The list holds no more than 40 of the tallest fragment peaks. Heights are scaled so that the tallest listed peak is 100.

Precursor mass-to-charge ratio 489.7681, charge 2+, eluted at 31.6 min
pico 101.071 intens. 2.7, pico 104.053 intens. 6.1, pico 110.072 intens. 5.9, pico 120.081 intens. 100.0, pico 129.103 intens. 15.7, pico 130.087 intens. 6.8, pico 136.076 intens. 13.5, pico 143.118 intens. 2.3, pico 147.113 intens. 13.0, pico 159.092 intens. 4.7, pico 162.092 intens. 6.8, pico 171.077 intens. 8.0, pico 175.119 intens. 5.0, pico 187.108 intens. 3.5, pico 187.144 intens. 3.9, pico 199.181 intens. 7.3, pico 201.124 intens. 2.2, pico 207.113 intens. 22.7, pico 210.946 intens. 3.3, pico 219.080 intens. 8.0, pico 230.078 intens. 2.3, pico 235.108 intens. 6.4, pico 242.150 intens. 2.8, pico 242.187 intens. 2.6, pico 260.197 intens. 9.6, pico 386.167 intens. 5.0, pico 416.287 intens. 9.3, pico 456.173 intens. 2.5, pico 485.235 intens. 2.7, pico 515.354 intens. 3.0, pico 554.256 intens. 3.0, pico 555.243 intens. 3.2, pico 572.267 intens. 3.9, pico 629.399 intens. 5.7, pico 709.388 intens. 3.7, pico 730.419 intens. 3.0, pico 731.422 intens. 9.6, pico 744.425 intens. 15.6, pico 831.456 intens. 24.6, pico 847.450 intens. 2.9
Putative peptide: FSDNVGVIK, 99%
Formula: C44H71N11O14; Calculated mass: 977.5182 Da; Share of listed intensity explained: 67%; Bonds covered: 7 of 8; Order not shown by the fragments: G6-V7
Matched peaks: F immonium = 120.081, y1-H2O = 129.103, y1-NH3 = 130.087, y1 = 147.113, a2 = 207.113, int(DN) = 230.078, b2 = 235.108, y2-H2O = 242.187, y2 = 260.197, int(DNVG) = 386.167, y4 = 416.287, y5 = 515.354, y6 = 629.399, y7 = 744.425, y8 = 831.456

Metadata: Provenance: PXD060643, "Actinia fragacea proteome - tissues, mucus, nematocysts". The sample was prepared from Actinia fragacea. Sample conditions: extract: SDT buffer protein extract, trypsin digest. Peptides were produced with trypsin as the protease. Fragmentation by HCD; spectra measured on Q Exactive HF.